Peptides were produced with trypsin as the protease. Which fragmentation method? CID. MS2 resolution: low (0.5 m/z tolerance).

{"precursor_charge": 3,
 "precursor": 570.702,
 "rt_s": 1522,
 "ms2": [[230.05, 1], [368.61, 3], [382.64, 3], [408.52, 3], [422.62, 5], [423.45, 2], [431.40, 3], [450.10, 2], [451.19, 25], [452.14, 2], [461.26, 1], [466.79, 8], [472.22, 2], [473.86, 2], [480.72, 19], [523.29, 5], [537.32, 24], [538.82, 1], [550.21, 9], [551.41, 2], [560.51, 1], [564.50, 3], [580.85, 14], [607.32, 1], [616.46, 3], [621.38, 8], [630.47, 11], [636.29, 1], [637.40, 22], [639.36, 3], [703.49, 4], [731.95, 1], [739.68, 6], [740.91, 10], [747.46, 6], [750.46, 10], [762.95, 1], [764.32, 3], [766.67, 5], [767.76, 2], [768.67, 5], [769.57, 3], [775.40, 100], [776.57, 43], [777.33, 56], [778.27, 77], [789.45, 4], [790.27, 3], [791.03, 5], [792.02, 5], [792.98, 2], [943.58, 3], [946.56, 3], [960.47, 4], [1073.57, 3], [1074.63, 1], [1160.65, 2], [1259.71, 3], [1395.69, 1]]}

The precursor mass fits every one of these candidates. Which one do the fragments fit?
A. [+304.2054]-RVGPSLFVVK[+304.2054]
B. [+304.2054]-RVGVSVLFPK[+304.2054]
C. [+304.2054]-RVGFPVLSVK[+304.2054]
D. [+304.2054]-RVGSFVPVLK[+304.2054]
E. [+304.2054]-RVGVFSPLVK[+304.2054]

Candidate C. Count of matched b and y ions: 8 for A, 6 for B, 19 for C, 6 for D and 8 for E.

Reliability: 99%
Interpreted peaks: b4^2 at 382.64, b5^2 at 431.40, y1 at 451.19, y1 M+1 at 452.14, b6^2 at 480.72, b7^2 at 537.32, y2 at 550.21, b8^2 at 580.85, y9-18^2 at 616.46, b9-18^2 at 621.38, b9^2 at 630.47, y3 at 637.40, b4-17 at 747.46, y4 at 750.46, b4 at 764.32, y6 at 946.56, b6 at 960.47, b7 at 1073.57, b7 M+1 at 1074.63, b8 at 1160.65, b9 at 1259.71